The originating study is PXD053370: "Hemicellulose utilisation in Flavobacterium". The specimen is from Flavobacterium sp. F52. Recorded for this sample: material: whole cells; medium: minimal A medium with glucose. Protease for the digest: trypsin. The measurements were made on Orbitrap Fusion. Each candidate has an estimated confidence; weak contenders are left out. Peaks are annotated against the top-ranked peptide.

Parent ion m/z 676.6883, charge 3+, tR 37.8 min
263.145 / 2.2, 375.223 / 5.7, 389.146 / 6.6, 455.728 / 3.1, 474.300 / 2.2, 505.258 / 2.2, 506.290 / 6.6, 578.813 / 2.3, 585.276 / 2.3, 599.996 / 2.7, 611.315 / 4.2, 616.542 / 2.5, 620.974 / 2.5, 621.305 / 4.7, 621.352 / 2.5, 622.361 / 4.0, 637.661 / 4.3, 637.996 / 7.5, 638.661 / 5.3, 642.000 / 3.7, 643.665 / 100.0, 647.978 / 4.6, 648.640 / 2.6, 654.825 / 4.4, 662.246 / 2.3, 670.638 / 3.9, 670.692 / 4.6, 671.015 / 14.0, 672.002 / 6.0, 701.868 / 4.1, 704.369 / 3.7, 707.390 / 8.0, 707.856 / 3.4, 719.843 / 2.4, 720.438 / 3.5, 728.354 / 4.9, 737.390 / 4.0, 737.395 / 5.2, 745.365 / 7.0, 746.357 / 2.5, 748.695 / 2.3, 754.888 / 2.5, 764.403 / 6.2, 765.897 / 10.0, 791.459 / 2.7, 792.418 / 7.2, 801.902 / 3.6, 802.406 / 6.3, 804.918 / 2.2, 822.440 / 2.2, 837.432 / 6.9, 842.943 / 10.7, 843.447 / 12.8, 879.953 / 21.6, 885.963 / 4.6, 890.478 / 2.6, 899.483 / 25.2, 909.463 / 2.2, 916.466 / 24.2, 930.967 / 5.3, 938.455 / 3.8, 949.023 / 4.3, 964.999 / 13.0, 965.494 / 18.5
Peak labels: y17+++ 643.665 | y16++ 916.466 | y17++ isotope 965.494 | prec-NH3+++ 671.015 | y17++ 964.999 | y14++ 837.432 | y3+ 375.223 | prec-H2O+++ 670.692 | b12++ 654.825 | y16+++ 611.315 | y6+ 720.438 | y7+ 791.459 | y13-H2O++ 754.888 | y5+ 621.352 | y10++ 578.813 | y4+ 474.300 | b9++ 505.258
Top candidate: VPASFLQEHNNAVFVLDK
Confidence in the match: 99%
Competing matches: nothing close
Elemental formula: C93H142N24O27 | Calculated monoisotopic mass: 2027.0476 Da | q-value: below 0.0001 | Order not fixed by the main ion series: A3-S4, F5-E8, L16-K18